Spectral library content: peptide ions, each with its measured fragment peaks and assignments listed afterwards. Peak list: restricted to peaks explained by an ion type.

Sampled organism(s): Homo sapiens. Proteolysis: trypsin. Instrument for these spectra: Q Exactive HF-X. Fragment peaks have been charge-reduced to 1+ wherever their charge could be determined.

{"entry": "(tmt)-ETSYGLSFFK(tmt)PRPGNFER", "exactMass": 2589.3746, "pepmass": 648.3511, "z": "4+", "ions": [[102.055, 7.8, "imm E"], [112.087, 6.3, "imm R-NH3"], [120.081, 22.8, "imm F"], [136.076, 42.2, "imm Y"], [175.120, 47.9, "y1"], [230.171, 100.0, "cleaved tag"], [359.214, 9.7, "b1"], [460.262, 8.5, "b2"], [529.284, 7.9, "b3-H2O"], [547.296, 33.4, "b3"], [682.367, 6.5, "a4"], [710.359, 8.8, "b4"], [719.349, 17.1, "y6"], [767.380, 40.7, "b5"], [880.465, 6.3, "b6"], [955.478, 14.8, "y8-NH3"], [972.502, 5.9, "y8"], [1459.804, 9.2, "y10-NH3"], [1693.908, 17.9, "y12-NH3"], [1710.935, 27.8, "y12"], [2590.389, 92.3, "prec"]]}
Assignment confidence: very strong, 99%